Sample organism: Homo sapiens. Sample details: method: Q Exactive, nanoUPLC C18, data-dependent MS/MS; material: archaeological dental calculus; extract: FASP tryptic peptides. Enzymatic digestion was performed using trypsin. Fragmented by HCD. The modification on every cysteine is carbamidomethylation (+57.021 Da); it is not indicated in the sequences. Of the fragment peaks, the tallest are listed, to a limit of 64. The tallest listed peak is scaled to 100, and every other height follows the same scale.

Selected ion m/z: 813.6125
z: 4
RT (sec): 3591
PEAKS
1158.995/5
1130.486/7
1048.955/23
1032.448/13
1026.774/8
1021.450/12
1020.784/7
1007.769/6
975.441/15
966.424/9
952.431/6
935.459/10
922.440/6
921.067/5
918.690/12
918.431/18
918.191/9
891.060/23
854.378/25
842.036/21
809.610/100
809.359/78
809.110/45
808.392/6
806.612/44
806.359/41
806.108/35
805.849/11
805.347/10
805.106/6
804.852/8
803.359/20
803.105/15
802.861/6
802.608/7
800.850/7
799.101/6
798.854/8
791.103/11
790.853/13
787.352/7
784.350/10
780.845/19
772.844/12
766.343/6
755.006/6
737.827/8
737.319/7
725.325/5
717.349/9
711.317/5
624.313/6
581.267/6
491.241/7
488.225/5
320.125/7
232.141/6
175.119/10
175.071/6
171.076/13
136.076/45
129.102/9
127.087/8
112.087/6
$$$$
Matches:
- SSYSRFSSSGGGGGGGRFSSSSGYGGGSSRVCGR - 0.90
PTMs: only the fixed ones
Chemical formula: C130H199N47O50S
Mass error: +0.4 ppm
Share of listed intensity explained: 53%
Bond coverage: 12 of 33
Protein: Keratin, type I cytoskeletal 9 (KRT9, P35527)
Protein positions: 30-63
Taxon: Homo sapiens
Observed mass: 3250.421 Da
Order not fixed by the main ion series: Y3-R5, G10-R17, S19-G23, G26-R30, V31-C32
Assigned peaks:
| m/z | ion |
|---|---|
| 809.61 | parent-NH3++++ isotope |
| 809.36 | parent-NH3++++ |
| 809.11 | parent-H2O++++ |
| 136.08 | imm Y |
| 854.38 | y_17++ |
| 1048.96 | b_23++ |
| 891.06 | y_29+++ |
| 842.04 | y_28+++ |
| 780.85 | y_16++ |
| 975.44 | y_10-NH3 |
| 772.84 | b_17++ |
| 175.12 | y_1 |
| 717.35 | y_6-NH3 |
| 1130.49 | b_24++ |
| 320.13 | b_3-H2O |
| 491.24 | y_4 |
| 755.01 | y_25+++ |
| 581.27 | b_5 |
| 112.09 | imm R-NH3 |
| 175.07 | b_2 |
| 952.43 | y_19-NH3++ |
| 232.14 | y_2 |
| 921.07 | b_30+++ |
| 1159.00 | b_25++ |
| 488.23 | y_10-NH3++ |